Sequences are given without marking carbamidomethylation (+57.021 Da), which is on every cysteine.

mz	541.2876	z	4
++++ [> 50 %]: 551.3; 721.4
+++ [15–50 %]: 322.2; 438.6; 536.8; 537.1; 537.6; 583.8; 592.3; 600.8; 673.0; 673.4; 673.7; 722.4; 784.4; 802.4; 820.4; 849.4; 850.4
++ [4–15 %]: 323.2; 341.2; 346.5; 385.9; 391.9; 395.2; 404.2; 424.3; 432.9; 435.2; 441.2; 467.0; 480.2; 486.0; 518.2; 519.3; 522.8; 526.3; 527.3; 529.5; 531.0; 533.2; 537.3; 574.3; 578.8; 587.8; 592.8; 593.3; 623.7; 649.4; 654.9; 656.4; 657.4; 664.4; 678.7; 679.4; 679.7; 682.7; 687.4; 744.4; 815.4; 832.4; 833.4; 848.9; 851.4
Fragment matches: y2+ (322.2); y4-H2O+ (533.2); y4+ (551.3); b10++ (600.8); y5+ (664.4); y6+ (721.4); y6+ 13C (722.4); b7+ (815.4); y7-NH3+ (832.4); y7+ (849.4); y7+ 13C (850.4)
Top hit: KLSRSNEKEQLQGLNDRF
Confidence: 0.99
Modifications: none
Calculated monoisotopic mass: 2161.1240 Da
Share of listed intensity explained: 33%
Cleavages seen: 7 of 17
Protein: Neurofilament medium polypeptide (NEFM, P07197)

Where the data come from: The biological material was derived from Homo sapiens. Recorded for this sample: material: neural retina; clinical group: healthy (no visual impairment). Digestion of the proteins employed chymotrypsin. Note that the instrument was timsTOF Pro 2. Fragment masses are of low resolution, good to about 0.5 m/z.